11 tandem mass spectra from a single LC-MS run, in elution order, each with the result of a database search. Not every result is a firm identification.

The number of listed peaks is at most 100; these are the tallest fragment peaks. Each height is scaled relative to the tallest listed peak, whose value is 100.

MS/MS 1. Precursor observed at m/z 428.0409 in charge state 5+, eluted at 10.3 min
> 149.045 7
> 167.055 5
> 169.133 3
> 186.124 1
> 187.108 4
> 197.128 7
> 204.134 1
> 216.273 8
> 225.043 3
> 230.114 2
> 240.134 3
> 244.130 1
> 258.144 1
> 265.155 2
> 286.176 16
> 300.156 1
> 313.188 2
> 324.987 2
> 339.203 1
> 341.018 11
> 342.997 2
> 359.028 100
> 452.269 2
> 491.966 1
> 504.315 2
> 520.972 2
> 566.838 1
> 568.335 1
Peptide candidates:
#1 NFKDASGGKVTKAAEKATKGK [fairly high]
Peak identities: 186.124: y2-H2O; 187.108: y2-NH3; 204.134: y2; 452.269: y9^2; 491.966: y15^3; 504.315: y5; 520.972: y16^3; 566.838: y11^2

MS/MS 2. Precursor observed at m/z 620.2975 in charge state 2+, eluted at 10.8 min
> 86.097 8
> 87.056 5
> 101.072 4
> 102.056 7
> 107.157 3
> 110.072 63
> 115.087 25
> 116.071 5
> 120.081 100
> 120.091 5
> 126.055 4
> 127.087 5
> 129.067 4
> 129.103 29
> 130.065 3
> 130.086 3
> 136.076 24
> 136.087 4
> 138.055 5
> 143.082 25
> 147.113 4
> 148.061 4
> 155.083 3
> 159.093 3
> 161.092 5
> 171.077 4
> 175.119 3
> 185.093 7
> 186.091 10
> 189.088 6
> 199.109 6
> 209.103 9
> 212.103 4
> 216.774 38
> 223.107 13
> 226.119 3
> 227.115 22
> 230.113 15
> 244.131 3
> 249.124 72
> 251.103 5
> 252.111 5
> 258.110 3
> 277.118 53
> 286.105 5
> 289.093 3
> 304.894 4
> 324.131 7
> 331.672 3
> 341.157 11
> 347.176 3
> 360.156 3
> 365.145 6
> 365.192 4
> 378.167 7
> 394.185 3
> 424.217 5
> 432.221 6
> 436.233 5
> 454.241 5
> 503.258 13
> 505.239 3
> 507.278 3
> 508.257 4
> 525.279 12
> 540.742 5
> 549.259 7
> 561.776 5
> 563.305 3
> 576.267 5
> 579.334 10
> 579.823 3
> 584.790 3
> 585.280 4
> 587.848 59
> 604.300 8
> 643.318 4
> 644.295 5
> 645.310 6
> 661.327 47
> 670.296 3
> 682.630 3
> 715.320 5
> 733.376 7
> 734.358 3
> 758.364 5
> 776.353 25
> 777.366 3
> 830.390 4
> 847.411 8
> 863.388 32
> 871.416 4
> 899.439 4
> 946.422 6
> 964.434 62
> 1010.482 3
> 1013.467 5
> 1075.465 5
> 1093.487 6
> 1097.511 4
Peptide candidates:
#1 AASYNAHAINHA [high]
Peak identities: 86.097: imm. L/I; 87.056: imm. N; 110.072: imm. H; 115.087: a2; 136.076: imm. Y; 143.082: b2; 209.103: y2-H2O; 212.103: b3-H2O; 227.115: y2; 230.113: b3; 324.131: y3-NH3; 331.672: y6^2; 341.157: y3; 365.145: int. SYN; 365.192: int. INH; 394.185: int. NAHA; 424.217: y8^2; 436.233: y4-H2O; 454.241: y4; 508.257: y5-NH3; 525.279: y5; 540.742: y10-NH3^2; 549.259: y10^2; 576.267: y11-NH3^2; 645.310: y6-NH3; 715.320: b7; 733.376: y7; 830.390: y8-NH3; 847.411: y8; 899.439: b9; 1010.482: y9; 1013.467: b10; 1097.511: y10

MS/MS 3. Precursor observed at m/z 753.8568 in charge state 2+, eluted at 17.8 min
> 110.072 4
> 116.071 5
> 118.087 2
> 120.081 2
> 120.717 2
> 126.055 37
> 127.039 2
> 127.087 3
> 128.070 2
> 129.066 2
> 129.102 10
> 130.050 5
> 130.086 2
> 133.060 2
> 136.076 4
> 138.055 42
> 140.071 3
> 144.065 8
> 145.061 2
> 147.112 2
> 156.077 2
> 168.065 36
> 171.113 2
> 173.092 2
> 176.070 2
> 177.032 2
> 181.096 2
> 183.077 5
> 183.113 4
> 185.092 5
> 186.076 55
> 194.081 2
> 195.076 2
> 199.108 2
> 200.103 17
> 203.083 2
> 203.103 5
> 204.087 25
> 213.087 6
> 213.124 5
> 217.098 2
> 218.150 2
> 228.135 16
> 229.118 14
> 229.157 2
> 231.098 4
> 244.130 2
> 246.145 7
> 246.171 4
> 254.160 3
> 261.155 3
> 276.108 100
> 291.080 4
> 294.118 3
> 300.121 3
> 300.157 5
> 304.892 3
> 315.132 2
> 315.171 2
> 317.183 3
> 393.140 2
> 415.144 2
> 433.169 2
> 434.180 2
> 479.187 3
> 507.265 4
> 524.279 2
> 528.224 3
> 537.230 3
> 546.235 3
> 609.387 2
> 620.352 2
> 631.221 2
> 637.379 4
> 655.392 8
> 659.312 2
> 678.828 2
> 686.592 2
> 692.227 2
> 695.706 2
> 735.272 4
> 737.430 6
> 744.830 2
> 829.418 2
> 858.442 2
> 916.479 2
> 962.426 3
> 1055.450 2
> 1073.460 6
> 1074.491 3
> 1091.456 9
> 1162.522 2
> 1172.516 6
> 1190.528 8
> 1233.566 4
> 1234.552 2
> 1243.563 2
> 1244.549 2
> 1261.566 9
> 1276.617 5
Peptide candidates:
#1 ETSDGTSRQEVAQV [high]
Peak identities: 118.087: y1; 203.103: a2; 213.087: b2-H2O; 228.135: y2-H2O; 229.118: y2-NH3; 231.098: b2; 246.145: y2; 300.121: b3-H2O; 300.157: y3-NH3; 317.183: y3; 415.144: b4-H2O; 537.230: b10-H2O^2; 546.235: b10^2; 916.479: y8; 962.426: b9; 1073.460: b10-H2O; 1091.456: b10; 1172.516: b11-H2O; 1190.528: b11; 1233.566: a12; 1243.563: b12-H2O; 1244.549: b12-NH3; 1261.566: b12; 1276.617: y12

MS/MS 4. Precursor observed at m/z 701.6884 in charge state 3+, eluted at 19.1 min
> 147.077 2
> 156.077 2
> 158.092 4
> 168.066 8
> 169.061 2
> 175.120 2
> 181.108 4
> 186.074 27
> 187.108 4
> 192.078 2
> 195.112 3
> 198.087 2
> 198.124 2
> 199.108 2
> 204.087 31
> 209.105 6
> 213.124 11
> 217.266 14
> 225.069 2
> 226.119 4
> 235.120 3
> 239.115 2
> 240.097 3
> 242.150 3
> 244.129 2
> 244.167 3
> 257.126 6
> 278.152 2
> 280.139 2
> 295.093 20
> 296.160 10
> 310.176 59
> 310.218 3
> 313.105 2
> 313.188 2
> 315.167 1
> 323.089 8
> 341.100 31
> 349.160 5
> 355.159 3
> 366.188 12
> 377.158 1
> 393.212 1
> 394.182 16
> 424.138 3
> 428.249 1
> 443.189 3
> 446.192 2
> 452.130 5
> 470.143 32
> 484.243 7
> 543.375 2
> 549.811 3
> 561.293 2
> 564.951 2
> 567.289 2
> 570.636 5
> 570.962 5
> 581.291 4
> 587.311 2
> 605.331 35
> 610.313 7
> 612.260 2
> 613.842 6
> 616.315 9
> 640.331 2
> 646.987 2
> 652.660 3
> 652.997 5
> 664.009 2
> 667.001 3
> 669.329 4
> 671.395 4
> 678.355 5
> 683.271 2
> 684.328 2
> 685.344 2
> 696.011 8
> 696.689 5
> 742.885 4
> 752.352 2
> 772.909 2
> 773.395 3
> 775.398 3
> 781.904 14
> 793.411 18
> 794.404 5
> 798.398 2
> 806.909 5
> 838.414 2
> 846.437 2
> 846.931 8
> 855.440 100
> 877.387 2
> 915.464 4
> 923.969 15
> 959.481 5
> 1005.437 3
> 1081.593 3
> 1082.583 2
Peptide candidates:
#1 NAAHPQEEQPQGQPIRRF [fairly high]
Peak identities: 158.092: a2; 169.061: b2-NH3; 239.115: b3-H2O; 240.097: b3-NH3; 257.126: b3; 280.139: int. AAH; 355.159: int. PQE; 366.188: a4; 377.158: b4-NH3; 394.182: b4; 549.811: y9^2; 605.331: y10-NH3^2; 612.260: int. PQEEQ; 613.842: y10^2; 616.315: y15^3; 671.395: y5-NH3; 678.355: y11^2; 696.011: p-NH3^3; 742.885: y12^2; 798.398: y13-NH3^2; 806.909: y13^2; 846.437: y14-H2O^2; 846.931: y14-NH3^2; 855.440: y14^2; 877.387: b8; 915.464: y15-NH3^2; 923.969: y15^2; 959.481: y16^2; 1005.437: b9; 1081.593: y9-NH3

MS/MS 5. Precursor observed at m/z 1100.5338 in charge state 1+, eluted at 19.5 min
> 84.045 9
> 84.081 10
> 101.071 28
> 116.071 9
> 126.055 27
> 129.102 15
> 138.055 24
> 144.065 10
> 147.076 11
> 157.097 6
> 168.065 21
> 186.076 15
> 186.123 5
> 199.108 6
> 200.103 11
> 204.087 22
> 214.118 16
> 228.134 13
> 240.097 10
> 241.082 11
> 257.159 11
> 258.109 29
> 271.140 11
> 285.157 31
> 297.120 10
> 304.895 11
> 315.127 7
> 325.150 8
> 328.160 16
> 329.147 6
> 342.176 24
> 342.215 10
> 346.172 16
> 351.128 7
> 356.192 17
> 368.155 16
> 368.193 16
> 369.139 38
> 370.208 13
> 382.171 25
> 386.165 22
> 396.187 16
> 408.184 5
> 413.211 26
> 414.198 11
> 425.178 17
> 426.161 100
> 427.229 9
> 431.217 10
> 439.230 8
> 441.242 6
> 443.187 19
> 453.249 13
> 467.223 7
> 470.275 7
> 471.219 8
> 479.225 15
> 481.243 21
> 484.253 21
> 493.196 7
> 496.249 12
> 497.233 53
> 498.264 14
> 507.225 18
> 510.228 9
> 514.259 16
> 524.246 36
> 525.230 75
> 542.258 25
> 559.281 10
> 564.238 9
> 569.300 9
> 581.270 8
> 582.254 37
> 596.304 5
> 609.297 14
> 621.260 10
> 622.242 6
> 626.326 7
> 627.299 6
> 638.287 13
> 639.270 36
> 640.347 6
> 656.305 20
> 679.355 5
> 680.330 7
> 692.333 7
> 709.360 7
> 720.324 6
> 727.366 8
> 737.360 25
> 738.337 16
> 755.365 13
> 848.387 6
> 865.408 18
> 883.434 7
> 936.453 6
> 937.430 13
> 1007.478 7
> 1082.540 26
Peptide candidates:
#1 QEQGVGGVQAAG [high]
Peak identities: 84.045: imm. E-H2O; 101.071: a1; 147.076: y2; 200.103: y3-H2O; 214.118: int. GVG; 258.109: b2; 271.140: int. QAA; 285.157: int. QGV; 297.120: int. EQG-H2O; 315.127: int. EQG; 328.160: y4-H2O; 342.176: int. QGVG; 346.172: y4; 356.192: int. GVQA; 370.208: int. VQAA; 386.165: b3; 414.198: int. EQGV; 443.187: b4; 514.259: a5; 542.258: b5; 559.281: y7; 581.270: b6-H2O; 582.254: b6-NH3; 638.287: b7-H2O; 639.270: b7-NH3; 656.305: b7; 737.360: b8-H2O; 738.337: b8-NH3; 755.365: b8; 865.408: b9-H2O; 883.434: b9; 936.453: b10-H2O; 937.430: b10-NH3; 1007.478: b11-H2O; 1082.540: p-H2O

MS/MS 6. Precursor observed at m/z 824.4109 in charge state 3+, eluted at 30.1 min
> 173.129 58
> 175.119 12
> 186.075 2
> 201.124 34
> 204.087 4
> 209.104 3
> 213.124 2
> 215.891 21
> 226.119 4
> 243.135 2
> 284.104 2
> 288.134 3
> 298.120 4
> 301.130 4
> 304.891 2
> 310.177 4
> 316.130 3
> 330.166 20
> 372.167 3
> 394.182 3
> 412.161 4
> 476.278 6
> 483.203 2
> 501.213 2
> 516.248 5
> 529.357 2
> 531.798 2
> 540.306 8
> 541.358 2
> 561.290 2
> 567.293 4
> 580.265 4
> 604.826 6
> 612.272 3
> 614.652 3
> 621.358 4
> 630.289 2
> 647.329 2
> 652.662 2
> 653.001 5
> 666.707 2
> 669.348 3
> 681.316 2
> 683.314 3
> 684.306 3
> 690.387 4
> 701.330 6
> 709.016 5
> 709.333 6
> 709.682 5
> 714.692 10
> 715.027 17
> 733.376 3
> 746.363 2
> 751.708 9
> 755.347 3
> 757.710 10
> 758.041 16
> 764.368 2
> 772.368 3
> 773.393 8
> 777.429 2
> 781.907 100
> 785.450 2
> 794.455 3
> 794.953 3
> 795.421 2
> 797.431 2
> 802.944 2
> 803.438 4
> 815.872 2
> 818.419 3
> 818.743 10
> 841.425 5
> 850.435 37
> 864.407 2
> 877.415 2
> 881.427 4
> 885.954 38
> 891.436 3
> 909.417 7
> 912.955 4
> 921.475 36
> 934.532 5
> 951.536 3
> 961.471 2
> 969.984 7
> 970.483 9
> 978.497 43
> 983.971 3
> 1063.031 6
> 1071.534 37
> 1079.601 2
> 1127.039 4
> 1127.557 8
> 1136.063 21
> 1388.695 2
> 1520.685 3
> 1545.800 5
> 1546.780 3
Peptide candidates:
#1 SLEWNAAHPQEEQPQGQPIRR [high]
Peak identities: 173.129: a2; 175.119: y1; 201.124: b2; 209.104: int. AH; 226.119: int. PQ; 243.135: int. LE; 288.134: int. EW-CO; 298.120: int. EW-H2O; 301.130: int. WN; 316.130: int. EW; 330.166: b3; 372.167: int. WNA; 394.182: int. NAAH; 476.278: y8^2; 501.213: int. EWNA; 516.248: b4; 531.798: y9-NH3^2; 540.306: y9^2; 541.358: y4; 604.826: y10^2; 612.272: b5-H2O; 630.289: b5; 669.348: y11^2; 683.314: b6-H2O; 684.306: b6-NH3; 701.330: b6; 714.692: y18^3; 715.027: y18^3 13C; 733.376: y12^2; 755.347: b7-NH3; 757.710: y19^3; 758.041: y19^3 13C; 772.368: b7; 773.393: y13-NH3^2; 781.907: y13^2; 818.419: p-H2O^3; 818.743: p-NH3^3; 841.425: y14-H2O^2; 850.435: y14^2; 864.407: b15-H2O^2; 881.427: a8; 885.954: y15^2; 909.417: b8; 912.955: y16-NH3^2; 921.475: y16^2; 934.532: y8-NH3; 951.536: y8; 969.984: y17-NH3^2; 970.483: y17-NH3^2 13C; 978.497: y17^2; 1063.031: y18-NH3^2; 1071.534: y18^2; 1079.601: y9; 1127.039: y19-H2O^2; 1127.557: y19-NH3^2; 1136.063: y19^2; 1520.685: b13; 1545.800: y13-NH3

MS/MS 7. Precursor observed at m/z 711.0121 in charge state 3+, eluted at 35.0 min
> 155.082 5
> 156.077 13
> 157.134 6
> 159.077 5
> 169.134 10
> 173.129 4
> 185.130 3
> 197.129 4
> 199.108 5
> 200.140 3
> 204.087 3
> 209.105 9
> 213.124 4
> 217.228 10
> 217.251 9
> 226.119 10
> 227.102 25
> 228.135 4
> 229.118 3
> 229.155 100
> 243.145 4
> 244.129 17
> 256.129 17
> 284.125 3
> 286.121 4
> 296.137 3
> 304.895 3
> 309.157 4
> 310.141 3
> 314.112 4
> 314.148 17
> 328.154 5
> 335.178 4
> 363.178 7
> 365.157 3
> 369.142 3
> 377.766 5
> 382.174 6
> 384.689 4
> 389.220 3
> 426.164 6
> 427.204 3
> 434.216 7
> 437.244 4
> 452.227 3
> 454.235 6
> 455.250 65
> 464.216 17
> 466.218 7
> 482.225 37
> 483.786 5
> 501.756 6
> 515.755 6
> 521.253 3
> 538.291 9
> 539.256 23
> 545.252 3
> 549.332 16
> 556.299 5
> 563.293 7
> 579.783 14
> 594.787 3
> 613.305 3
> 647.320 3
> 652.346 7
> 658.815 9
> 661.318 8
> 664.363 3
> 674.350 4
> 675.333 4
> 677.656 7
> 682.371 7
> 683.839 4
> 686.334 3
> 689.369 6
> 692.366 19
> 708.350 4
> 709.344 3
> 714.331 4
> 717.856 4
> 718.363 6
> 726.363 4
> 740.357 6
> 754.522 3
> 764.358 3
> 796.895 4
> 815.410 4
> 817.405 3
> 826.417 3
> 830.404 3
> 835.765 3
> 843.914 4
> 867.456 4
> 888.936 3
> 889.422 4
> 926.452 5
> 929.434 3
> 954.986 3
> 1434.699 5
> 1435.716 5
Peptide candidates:
#1 SAPVHRMM[Oxidation]YVQYLPQHAS [medium]
#2 SAPVHRM[Oxidation]MYVQYLPQHAS [very low]
The peaks do not settle the modification site.
Peak identities (top candidate): 159.077: b2; 228.135: a3; 256.129: b3; 296.137: y3-H2O; 314.148: y3; 521.253: y5-H2O; 539.256: y5; 545.252: b9^2; 594.787: b10^2; 652.346: y6; 658.815: b11^2; 740.357: b12^2; 796.895: b13^2; 815.410: y7; 888.936: y14^2; 926.452: b8; 929.434: y15-H2O^2

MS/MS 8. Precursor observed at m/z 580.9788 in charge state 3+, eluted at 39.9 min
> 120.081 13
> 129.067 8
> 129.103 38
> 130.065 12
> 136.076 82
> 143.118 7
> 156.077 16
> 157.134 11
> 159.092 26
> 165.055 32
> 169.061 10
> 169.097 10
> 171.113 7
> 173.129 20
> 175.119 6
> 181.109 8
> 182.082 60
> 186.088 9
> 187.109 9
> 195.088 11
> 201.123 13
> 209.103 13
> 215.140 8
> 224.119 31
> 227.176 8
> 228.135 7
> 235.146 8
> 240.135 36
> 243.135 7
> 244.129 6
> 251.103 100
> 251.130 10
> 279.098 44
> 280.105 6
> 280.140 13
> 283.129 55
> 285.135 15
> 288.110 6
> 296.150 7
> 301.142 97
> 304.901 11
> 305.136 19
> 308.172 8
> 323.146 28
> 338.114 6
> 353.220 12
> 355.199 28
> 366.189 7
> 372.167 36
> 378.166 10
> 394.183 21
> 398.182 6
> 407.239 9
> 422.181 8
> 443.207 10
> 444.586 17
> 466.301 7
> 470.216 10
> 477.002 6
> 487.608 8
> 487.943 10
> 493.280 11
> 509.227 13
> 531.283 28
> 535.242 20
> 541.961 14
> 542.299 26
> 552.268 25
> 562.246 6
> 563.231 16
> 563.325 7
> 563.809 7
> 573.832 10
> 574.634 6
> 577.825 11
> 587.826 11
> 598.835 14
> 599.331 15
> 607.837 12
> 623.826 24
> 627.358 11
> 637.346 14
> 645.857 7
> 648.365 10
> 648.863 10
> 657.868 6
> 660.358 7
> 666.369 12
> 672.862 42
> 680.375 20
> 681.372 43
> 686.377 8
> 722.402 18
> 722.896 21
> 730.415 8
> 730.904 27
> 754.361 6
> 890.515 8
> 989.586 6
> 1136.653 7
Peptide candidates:
#1 GQHFGNLAKVHGIVTY [high]
Peak identities: 120.081: imm. F; 136.076: imm. Y; 169.061: b2-NH3; 182.082: y1; 186.088: b2; 283.129: y2; 305.136: b3-H2O; 308.172: int. HGI; 323.146: b3; 407.239: int. VHGI; 470.216: b4; 509.227: b5-H2O; 599.331: y11-NH3^2; 623.826: b12^2; 627.358: y12-H2O^2; 680.375: b13^2; 754.361: b7

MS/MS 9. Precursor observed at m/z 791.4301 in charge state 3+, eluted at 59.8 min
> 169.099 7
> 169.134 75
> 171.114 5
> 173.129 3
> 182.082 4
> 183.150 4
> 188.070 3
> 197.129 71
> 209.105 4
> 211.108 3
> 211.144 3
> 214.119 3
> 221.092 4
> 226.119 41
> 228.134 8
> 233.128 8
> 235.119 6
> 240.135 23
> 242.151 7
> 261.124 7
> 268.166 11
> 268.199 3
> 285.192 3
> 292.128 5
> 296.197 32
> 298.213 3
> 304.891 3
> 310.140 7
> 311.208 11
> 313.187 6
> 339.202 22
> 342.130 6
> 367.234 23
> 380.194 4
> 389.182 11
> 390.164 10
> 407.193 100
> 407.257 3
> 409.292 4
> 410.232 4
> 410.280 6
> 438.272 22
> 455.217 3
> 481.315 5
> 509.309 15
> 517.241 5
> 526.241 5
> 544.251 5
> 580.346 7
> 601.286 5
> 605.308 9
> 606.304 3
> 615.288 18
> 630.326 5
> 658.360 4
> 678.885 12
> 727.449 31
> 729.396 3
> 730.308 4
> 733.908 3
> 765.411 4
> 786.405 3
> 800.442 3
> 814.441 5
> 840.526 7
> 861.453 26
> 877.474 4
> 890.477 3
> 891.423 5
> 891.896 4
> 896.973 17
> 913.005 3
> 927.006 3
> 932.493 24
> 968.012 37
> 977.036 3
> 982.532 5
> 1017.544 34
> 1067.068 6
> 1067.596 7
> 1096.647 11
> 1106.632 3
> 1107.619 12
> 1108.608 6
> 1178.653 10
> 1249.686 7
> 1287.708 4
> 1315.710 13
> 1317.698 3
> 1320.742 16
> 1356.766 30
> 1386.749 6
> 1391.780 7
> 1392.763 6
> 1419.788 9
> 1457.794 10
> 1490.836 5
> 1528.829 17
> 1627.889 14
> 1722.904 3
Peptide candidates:
#1 AAPVVAAAPVVAARAEVVDAHPQY [high]
Peak identities: 182.082: y1; 214.119: int. AAA; 240.135: b3; 242.151: int. VAA; 268.166: int. APV; 292.128: y2-H2O; 296.197: int. PVV; 310.140: y2; 311.208: a4; 313.187: int. VAAA; 339.202: b4; 367.234: int. APVV; 389.182: y3-H2O; 390.164: y3-NH3; 407.193: y3; 410.280: a5; 438.272: b5; 481.315: a6; 509.309: b6; 526.241: y4-H2O; 544.251: y4; 580.346: b7; 615.288: y5; 861.453: y16^2; 896.973: y17^2; 932.493: y18^2; 968.012: y19^2; 1017.544: y20^2; 1067.068: y21^2

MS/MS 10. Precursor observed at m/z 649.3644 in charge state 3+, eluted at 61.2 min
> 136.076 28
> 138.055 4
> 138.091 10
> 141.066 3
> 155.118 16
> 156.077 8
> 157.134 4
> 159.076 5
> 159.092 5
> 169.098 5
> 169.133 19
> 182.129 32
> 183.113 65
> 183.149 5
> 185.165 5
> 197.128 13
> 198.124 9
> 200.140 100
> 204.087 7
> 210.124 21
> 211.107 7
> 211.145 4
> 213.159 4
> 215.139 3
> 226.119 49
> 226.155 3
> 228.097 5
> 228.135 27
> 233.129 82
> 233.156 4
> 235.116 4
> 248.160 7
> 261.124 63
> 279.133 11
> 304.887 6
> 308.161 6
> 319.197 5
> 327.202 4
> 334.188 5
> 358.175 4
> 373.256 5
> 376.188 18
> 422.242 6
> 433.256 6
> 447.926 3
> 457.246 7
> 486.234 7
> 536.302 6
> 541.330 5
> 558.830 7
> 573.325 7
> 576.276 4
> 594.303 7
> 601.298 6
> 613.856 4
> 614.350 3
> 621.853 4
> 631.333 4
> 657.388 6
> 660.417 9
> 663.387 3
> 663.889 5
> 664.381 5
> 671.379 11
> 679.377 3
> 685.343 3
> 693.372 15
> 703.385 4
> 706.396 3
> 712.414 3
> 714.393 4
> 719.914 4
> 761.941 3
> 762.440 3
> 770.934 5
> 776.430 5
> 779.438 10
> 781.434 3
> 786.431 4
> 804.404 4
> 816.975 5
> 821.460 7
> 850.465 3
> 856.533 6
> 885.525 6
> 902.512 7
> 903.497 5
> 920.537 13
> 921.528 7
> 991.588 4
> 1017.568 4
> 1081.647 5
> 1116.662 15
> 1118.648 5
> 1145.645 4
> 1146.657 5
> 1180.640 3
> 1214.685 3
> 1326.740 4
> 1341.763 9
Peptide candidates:
#1 PYPVHVKVPVHVPHPFP [fairly high]
Peak identities: 136.076: imm. Y; 233.129: a2; 261.124: b2; 334.188: int. PVH; 358.175: b3; 433.256: int. PVHV; 457.246: b4; 558.830: b10^2; 594.303: b5; 660.417: int. PVHVKV; 693.372: b6; 821.460: b7; 902.512: b8-H2O; 903.497: b8-NH3; 920.537: b8; 1116.662: b10

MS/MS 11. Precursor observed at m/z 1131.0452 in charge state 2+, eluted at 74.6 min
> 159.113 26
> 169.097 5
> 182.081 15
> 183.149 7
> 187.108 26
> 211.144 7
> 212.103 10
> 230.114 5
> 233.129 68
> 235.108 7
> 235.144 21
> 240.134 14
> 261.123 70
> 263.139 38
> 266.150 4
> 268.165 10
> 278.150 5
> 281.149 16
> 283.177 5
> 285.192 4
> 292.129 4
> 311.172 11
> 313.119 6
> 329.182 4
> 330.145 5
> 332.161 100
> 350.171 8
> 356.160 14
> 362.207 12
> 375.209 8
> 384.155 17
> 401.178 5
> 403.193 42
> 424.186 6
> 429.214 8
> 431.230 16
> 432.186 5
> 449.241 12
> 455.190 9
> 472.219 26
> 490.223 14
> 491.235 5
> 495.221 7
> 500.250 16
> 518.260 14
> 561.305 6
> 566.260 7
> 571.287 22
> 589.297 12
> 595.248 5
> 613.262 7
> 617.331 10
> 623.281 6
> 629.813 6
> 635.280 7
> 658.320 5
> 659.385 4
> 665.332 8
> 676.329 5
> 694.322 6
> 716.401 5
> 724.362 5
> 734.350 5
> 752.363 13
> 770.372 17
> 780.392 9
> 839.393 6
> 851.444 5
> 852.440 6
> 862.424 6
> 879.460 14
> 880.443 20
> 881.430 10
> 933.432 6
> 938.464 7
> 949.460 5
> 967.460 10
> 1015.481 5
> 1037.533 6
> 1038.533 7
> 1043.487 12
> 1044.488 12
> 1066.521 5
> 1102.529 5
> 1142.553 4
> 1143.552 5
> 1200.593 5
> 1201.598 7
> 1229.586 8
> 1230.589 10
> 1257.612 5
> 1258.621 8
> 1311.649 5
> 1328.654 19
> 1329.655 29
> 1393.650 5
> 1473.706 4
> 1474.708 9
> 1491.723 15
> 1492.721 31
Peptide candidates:
#1 VYVSPLGYSAYGAYPYAASVY [high]
Peak identities: 182.081: y1; 212.103: int. AAS-H2O; 230.114: int. AAS; 235.144: a2; 263.139: b2; 268.165: int. PLG; 281.149: y2; 292.129: int. AYG; 329.182: int. AASV; 332.161: int. AYP; 350.171: y3-H2O; 362.207: b3; 424.186: int. YPY; 431.230: b4-H2O; 449.241: b4; 455.190: int. YGAY; 495.221: int. AYPY; 518.260: int. PLGYS; 589.297: int. PLGYSA; 716.401: b7; 752.363: y7-H2O; 770.372: y7; 879.460: b8; 933.432: y8; 1037.533: b10; 1038.533: b10 13C; 1043.487: y10-H2O; 1044.488: y10-H2O 13C; 1200.593: b11; 1201.598: b11 13C; 1257.612: b12; 1328.654: b13; 1329.655: b13 13C; 1473.706: b14-H2O; 1491.723: b14

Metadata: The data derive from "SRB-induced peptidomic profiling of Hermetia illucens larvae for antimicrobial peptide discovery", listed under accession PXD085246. Taxon: Hermetia illucens. The study looks for antimicrobial peptides that black soldier fly larvae make when challenged with the sulfate-reducing bacterium Desulfovibrio vulgaris. Fifth-instar larvae injected with D. vulgaris were compared with untreated control larvae by peptidomics, and upregulated peptides were screened as antimicrobial candidates. Recorded for this sample: material: whole larvae; time: fifth-instar larvae, 24 h after challenge; treatment: untreated control; extract: 8 M urea lysate, ultrafiltration filtrate (peptides). No protease digestion was performed before the peptides were measured. MS instrument: Q Exactive HF-X | fragmentation: HCD.